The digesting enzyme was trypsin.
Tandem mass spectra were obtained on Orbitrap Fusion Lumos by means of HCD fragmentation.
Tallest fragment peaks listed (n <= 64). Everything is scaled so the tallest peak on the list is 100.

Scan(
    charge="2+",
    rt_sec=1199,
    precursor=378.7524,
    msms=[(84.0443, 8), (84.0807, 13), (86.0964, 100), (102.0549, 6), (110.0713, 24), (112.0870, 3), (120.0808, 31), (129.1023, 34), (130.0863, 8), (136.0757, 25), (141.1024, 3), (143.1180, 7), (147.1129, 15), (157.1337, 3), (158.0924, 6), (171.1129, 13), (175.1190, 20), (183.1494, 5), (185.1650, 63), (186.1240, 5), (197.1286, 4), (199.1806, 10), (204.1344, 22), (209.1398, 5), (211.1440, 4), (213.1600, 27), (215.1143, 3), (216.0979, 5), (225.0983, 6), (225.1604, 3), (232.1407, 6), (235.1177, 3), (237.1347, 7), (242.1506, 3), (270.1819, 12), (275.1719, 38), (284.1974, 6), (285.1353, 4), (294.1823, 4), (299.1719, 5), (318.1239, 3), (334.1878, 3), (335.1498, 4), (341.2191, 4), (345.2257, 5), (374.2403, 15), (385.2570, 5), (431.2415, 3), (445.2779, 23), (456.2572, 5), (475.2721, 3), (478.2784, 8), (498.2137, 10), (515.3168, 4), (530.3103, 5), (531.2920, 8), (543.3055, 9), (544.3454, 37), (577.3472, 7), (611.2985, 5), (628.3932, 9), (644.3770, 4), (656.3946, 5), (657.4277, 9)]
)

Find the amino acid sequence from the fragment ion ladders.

Precursor m/z = 378.7524, charge = 2+, neutral mass = 755.490 Da.

y series, read from the C-terminus, beginning at water plus a proton (19.018):
y1 147.1129: +128.0951 = K
y2 204.1344: +57.0215 = G
y3 275.1719: +71.0375 = A
y4 374.2403: +99.0684 = V
y5 445.2779: +71.0376 = A
y6 544.3454: +99.0675 = V
y7 657.4277: +113.0823 = L/I
MH+ - last y ion: 99.07 = V

The sequence assigned to this spectrum is VLVAVAGK, and its computed mass is 755.491 Da. The masses do not tell L from I, so that choice is not read from the ladders.

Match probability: 99%
Ions assigned: 86.10: immonium L/I, 185.17: a2, 275.17: y3, 544.35: y6, 129.10: y1-H2O, 213.16: b2, 445.28: y5, 204.13: y2, 374.24: y4, 147.11: y1, 171.11: internal VA, 84.08: immonium K-NH3, 270.18: internal VAV, 657.43: y7, 130.09: y1-NH3, 143.12: internal VA-CO, 284.20: internal LVA, 186.12: y2-H2O, 299.17: internal AVAG, 341.22: internal VAVA, 242.15: internal AVA